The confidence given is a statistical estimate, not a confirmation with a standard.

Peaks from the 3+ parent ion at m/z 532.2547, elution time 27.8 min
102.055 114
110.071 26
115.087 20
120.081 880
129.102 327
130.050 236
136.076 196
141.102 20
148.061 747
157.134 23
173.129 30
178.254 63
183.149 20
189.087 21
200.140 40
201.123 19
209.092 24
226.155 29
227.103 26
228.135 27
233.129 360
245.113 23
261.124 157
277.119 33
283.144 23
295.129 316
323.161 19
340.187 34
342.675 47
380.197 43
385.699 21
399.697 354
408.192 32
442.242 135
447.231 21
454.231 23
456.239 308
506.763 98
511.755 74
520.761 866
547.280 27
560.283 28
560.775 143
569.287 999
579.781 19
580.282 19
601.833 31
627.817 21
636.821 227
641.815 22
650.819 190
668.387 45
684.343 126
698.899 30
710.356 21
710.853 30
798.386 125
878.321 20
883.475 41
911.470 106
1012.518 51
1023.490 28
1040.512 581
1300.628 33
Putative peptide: TSTRTHNLEPYFE
ID confidence: almost certain
Molecular formula: C70H103N19O24 | Calculated monoisotopic mass: 1593.7423 Da | Precursor mass error: -0.0 ppm | Matched intensity: 84% | Cleavages seen: 9 of 12 | Precursor neutral mass: 1593.742 Da | Stretches of unproven order: T1-S2, T3-T5
What each peak is: b10++ (569.287), immonium F (120.081), b9++ (520.761), y1+ (148.061), b9+ (1040.512), internal-PY-CO (233.129), b7++ (399.697), y2+ (295.129), b8++ (456.239), y1-H2O+ (130.050), immonium Y (136.076), b11++ (650.819), internal-PY (261.124), b10-NH3++ (560.775), b6+ (684.343), b7+ (798.386), immonium E (102.055), b8+ (911.470), b9-H2O++ (511.755), a9+ (1012.518), b6++ (342.675), a8+ (883.475), internal-NL-CO (200.140), internal-LEP (340.187), b11+ (1300.628), y2-H2O+ (277.119), internal-PYF (408.192), b10-H2O++ (560.283), b9-NH3+ (1023.490), b5+ (547.280), internal-NL (228.135), immonium H (110.071), internal-EP (227.103), internal-EP-H2O (209.092), internal-NLEP (454.231), b11-H2O++ (641.815), b2+ (189.087), b8-H2O++ (447.231)

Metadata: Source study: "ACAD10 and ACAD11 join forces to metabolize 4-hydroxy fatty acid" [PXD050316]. Organism of origin: Homo sapiens. Enzyme: Glu-C. How were the spectra acquired? On Orbitrap Fusion Lumos, using HCD.